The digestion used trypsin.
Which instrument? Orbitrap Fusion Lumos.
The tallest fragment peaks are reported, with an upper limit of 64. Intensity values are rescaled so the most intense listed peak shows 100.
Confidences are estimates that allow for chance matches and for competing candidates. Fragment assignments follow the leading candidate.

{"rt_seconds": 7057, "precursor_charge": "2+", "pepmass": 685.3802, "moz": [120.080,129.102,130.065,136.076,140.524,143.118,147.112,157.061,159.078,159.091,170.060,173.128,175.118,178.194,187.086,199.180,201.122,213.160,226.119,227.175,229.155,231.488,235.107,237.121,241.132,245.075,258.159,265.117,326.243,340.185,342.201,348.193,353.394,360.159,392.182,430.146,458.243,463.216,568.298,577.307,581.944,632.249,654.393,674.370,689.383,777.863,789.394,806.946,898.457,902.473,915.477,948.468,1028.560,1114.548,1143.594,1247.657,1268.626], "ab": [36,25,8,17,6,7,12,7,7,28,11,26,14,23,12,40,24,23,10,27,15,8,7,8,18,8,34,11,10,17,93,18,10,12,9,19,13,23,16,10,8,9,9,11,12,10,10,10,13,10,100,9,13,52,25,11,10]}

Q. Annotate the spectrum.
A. y(1) at 147.112; y(4) at 463.216; y(6) at 689.383; y(8) at 915.477; y(8)^2 at 458.243; y(9) at 1028.560; y(10) at 1143.594; b(2) at 227.175; b(3) at 342.201; y(1)-H2O at 129.102; y(8)-NH3 at 898.457; a(2) at 199.180; int(LPE) at 340.185; int(PELID) at 568.298

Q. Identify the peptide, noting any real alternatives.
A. ILDLPELIDNSK 0.99

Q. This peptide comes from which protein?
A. Succinyl-CoA:glutarate CoA-transferase (SUGCT, Q9HAC7), residues 297 to 308.

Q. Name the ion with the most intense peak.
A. m/z 915.477 is y(8): the last 8 residues (PELIDNSK), charge 1+.

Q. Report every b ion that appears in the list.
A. b2 and b3.

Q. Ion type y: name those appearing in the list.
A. y1, y4, y6, y8, y9 and y10.